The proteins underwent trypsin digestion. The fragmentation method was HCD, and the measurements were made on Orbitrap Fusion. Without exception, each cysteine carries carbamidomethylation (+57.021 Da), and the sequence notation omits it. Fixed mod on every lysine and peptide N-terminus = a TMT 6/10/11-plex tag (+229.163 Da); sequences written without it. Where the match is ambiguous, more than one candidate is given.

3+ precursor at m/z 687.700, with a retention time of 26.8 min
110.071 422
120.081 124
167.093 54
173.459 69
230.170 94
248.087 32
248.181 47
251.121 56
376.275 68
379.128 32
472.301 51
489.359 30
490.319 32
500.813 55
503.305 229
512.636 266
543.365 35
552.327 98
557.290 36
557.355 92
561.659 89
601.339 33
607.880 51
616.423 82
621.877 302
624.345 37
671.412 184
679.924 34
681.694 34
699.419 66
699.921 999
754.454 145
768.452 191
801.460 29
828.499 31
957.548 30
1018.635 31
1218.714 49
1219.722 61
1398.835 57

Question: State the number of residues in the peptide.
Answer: It has 15 residues.

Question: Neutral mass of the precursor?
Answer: Subtract 1.00728 from the m/z and multiply the result by 3: 2060.078 Da.

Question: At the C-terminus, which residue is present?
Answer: D (aspartate).

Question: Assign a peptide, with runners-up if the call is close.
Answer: DKLQGIEVGHFMGGD - 99%

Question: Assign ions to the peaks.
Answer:
m/z 248.09: y3
m/z 379.13: y4
m/z 472.30: b4^2
m/z 500.81: b5^2
m/z 557.36: b6^2
m/z 621.88: b7^2
m/z 671.41: b8^2
m/z 1398.84: b9
m/z 699.92: b9^2
m/z 768.45: b10^2
m/z 681.69: precursor-H2O^3
m/z 110.07: imm(H)
m/z 120.08: imm(F)
m/z 230.17: intact tag

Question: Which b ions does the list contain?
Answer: b4, b5, b6, b7, b8, b9 and b10.

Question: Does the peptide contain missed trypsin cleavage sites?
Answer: 1, located after K2.